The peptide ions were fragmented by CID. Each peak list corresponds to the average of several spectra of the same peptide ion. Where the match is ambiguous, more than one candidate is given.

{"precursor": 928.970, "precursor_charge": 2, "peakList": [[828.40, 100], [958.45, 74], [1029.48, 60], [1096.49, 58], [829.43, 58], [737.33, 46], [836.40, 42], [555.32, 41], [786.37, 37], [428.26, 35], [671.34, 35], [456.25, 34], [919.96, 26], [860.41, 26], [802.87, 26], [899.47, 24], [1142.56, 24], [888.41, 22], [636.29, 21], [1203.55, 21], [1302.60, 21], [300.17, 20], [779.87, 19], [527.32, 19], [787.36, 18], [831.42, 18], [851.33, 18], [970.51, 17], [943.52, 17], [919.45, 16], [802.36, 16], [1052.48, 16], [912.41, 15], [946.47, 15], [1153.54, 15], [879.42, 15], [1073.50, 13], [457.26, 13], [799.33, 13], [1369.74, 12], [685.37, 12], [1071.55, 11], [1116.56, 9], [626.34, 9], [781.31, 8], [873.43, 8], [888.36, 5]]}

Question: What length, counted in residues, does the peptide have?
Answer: Residues: 17.

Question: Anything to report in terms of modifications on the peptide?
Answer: Yes, this peptide carries carbamidomethylation on C6.

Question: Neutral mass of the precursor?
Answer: A neutral mass of 1855.925 Da follows from (m/z − 1.00728) × 2.

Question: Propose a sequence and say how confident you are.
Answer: LWGVVC(cam)LAATDGLNDPR
Posterior probability: 99%

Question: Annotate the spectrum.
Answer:
958.45: y9+
1029.48: y10+
555.32: b5+
786.37: y7+
428.26: a4+
671.34: y6+
456.25: b4+
919.96: precursor-H2O++
899.47: b8+
1142.56: y11+
1302.60: y12+
300.17: b2+
527.32: a5+
787.36: y7+ M+1
970.51: b9+
457.26: b4+ M+1
1071.55: b10+

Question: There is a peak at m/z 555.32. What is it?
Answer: The annotation at m/z 555.32 is b5+, which stands for the first 5 residues (LWGVV), charge 1+.

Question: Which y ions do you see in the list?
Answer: y6, y7, y9, y10, y11 and y12.

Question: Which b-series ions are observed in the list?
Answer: b2, b4, b5, b8, b9 and b10.